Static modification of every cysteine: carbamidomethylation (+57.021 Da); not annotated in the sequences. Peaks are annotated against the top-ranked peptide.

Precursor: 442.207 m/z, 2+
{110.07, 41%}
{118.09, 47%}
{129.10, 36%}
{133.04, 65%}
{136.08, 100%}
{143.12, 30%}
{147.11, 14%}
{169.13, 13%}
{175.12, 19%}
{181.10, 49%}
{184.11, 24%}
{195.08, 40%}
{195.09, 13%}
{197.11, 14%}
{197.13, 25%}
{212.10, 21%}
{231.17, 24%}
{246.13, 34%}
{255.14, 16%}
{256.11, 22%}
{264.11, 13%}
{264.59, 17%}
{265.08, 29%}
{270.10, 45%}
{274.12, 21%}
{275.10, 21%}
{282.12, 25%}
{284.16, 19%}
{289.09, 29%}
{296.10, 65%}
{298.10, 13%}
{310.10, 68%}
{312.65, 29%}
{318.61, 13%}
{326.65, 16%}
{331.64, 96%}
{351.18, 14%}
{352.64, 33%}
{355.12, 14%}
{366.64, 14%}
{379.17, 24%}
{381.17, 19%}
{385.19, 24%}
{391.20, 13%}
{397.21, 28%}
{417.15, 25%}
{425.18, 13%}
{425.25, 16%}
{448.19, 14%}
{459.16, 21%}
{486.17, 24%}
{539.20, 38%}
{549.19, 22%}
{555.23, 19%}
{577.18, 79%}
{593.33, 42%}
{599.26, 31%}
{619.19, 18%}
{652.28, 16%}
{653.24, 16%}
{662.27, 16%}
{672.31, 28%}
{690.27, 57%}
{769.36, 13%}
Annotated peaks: 118.09 -> y1 +V; 231.17 -> y2 +L; 391.20 -> y3 +C; 672.31 -> y6 +SGH; 769.36 -> y7 +P; 385.19 -> y7++; 212.10 -> b2 +NP; 653.24 -> b6; 195.08 -> b2-NH3; 318.61 -> b6-NH3++; 184.11 -> a2; 110.07 -> Imm-H; 133.04 -> Imm-C(cam)
Putative IDs: {"NPSGHCLV": "98%"}
Mods: only the fixed ones | Theoretical neutral mass: 882.4018 Da | Share of listed intensity explained: 20% | Bonds covered: 5 of 7 | Protein match: Mucin-5B (MUC5B, Q9HC84) | Location: 1181-1188 | Taxon: Homo sapiens | Neutral mass: 882.399 Da | Order not shown by the fragments: S3-H5

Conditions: Source organism: Homo sapiens. The sample: material: sputum. Protease used: trypsin. Recorded on Q Exactive HF.